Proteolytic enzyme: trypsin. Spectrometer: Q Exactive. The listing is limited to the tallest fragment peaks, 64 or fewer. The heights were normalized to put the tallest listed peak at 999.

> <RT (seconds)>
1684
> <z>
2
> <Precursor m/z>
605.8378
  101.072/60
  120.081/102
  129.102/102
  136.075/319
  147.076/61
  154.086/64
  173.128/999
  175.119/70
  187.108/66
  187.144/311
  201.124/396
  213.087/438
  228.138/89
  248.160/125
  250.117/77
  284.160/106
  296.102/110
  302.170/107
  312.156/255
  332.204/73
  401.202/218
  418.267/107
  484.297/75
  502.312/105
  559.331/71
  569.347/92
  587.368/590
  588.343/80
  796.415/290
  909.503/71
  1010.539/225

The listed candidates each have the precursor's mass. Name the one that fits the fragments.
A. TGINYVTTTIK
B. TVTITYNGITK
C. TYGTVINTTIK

Final answer: B, TVTITYNGITK.

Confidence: 99%
Peaks accounted for:
173.128 → a2
201.124 → b2
136.075 → imm. Y
796.415 → y7
1010.539 → y9
248.160 → y2
302.170 → b3
418.267 → y4
284.160 → b3-H2O
129.102 → y1-H2O
909.503 → y8